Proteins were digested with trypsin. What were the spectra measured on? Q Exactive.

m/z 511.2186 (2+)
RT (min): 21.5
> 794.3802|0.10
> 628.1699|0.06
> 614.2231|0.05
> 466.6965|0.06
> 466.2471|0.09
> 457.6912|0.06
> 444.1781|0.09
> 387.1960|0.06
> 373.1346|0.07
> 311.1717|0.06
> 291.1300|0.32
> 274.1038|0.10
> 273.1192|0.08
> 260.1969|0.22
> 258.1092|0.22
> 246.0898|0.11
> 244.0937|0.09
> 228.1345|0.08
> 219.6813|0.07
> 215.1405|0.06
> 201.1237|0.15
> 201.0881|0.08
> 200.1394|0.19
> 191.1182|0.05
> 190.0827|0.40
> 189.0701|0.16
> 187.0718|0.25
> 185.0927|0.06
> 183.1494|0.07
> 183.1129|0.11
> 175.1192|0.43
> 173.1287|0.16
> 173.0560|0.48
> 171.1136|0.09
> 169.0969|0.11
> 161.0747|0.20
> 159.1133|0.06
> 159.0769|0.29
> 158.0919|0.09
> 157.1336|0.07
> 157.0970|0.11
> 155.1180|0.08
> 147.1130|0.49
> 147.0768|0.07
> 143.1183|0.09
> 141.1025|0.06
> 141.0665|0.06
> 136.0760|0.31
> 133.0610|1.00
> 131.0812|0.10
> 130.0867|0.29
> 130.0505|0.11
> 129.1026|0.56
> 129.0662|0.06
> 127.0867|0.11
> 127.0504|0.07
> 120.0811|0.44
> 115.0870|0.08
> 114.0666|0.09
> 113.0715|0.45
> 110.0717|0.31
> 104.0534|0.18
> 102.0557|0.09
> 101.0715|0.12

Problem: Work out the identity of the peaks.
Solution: {"133.0610": "y1 +N", "190.0827": "y2 +G", "291.1300": "y3 +T", "189.0701": "b2 +GM", "246.0898": "b3 +G", "173.0560": "y2-NH3", "273.1192": "y3-H2O", "274.1038": "y3-NH3", "614.2231": "b7-H2O", "161.0747": "a2", "258.1092": "GEA internal", "373.1346": "GEAD internal", "102.0557": "Imm-E", "104.0534": "Imm-M"}

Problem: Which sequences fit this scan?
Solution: GMGEADAVTGN
Match confidence: very high, 99%

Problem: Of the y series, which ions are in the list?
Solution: y1, y2 and y3.

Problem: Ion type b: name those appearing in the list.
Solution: b2 and b3.

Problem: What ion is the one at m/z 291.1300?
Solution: mz=291.1300; ion=y3; description=the last 3 residues (TGN), charge 1+

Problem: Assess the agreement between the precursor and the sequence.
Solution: Calculated m/z 511.2164 implies an error of +4.3 ppm.